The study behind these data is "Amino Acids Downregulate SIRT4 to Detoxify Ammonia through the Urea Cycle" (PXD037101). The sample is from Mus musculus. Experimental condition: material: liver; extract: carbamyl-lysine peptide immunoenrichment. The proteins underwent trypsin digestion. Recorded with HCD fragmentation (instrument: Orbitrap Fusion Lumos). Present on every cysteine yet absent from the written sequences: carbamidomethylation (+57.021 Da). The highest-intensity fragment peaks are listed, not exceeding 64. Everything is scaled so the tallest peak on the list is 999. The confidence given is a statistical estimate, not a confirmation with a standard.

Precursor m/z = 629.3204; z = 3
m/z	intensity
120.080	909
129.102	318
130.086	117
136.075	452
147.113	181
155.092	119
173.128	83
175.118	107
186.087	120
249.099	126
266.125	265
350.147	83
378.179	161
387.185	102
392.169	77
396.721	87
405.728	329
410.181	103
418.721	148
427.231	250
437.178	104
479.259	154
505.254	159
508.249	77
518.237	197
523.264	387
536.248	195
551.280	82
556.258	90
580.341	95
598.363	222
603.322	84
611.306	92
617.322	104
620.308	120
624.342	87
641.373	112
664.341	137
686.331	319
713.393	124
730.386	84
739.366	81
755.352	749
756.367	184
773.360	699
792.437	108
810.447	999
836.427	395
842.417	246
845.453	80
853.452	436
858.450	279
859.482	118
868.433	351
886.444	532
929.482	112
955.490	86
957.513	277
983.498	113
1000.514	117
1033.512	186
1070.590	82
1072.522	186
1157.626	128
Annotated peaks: 147.113: y1 +K; 641.373: y5; 853.452: y7 +PD; 427.231: y7(2+); 1000.514: y8 +F; 266.125: b2 +HQ; 410.181: b4 +GS; 523.264: b5 +L; 686.331: b6 +Y; 773.360: b7 +S; 387.185: b7(2+); 886.444: b8 +L; 1033.512: b9 +F; 129.102: y1-H2O; 130.086: y1-NH3; 624.342: y5-NH3; 739.366: y6-NH3; 836.427: y7-NH3; 418.721: y7-NH3(2+); 983.498: y8-NH3; 730.386: y12-NH3(2+); 249.099: b2-NH3; 392.169: b4-H2O; 505.254: b5-H2O; 755.352: b7-H2O; 378.179: b7-H2O(2+); 868.433: b8-H2O; 508.249: b9-H2O(2+); 858.450: a8; 186.087: int QG; 350.147: int PDH; 437.178: int PDHS; 536.248: int PDHSV; 120.080: immonium F; 136.075: immonium Y
What it could be:
1) HQGSLYSLFPDHSVK[+43.0058]K | 0.50
Measured neutral mass: 1884.939 Da